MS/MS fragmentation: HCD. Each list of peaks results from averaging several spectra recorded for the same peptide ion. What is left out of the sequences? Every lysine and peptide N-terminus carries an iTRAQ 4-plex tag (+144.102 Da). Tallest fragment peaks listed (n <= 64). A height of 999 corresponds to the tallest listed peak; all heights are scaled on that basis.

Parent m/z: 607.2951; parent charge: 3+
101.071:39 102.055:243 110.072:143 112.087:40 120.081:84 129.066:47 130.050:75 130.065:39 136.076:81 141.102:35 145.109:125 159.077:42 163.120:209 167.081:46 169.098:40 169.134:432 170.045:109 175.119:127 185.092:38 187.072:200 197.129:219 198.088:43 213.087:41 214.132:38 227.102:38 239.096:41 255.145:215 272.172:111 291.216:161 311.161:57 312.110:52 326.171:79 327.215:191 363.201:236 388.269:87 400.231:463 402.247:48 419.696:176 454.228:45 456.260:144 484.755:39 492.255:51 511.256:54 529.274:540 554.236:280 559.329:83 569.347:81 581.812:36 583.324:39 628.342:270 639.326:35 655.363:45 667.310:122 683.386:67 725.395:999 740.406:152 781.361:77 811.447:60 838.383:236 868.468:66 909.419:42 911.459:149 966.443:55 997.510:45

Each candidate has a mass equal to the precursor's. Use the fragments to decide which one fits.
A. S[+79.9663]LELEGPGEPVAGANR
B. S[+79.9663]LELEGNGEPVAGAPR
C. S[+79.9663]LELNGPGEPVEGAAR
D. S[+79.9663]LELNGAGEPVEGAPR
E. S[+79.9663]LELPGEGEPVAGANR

D, i.e. S[+79.9663]LELNGAGEPVEGAPR. Match counts for b and y ions: 4 for A, 6 for B, 6 for C, 14 for D and 4 for E.

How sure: 99%
Identified fragments: 725.395 y7, 529.274 y5, 400.231 y4, 169.134 int. PV-CO, 554.236 b3, 628.342 y6, 102.055 imm E, 838.383 b6, 363.201 y7 2+, 197.129 int. PV, 255.145 y2-NH3, 187.072 int. GE, 327.215 b2-H3PO4, 740.406 b6-H3PO4, 911.459 y9, 456.260 b3-H3PO4, 175.119 y1, 145.109 tag ion, 272.172 y2, 569.347 b4-H3PO4, 326.171 int. EPV, 781.361 b5, 683.386 b5-H3PO4, 868.468 b8-H3PO4, 811.447 b7-H3PO4, 966.443 b8, 312.110 b1, 129.066 int. GA, 997.510 b9-H3PO4, 454.228 int. PVEGA, 159.077 int. GE-CO, 909.419 b7, 169.098 int. AP, 112.087 imm R-NH3, 101.071 int. GA-CO, 227.102 int. EP, 141.102 int. AP-CO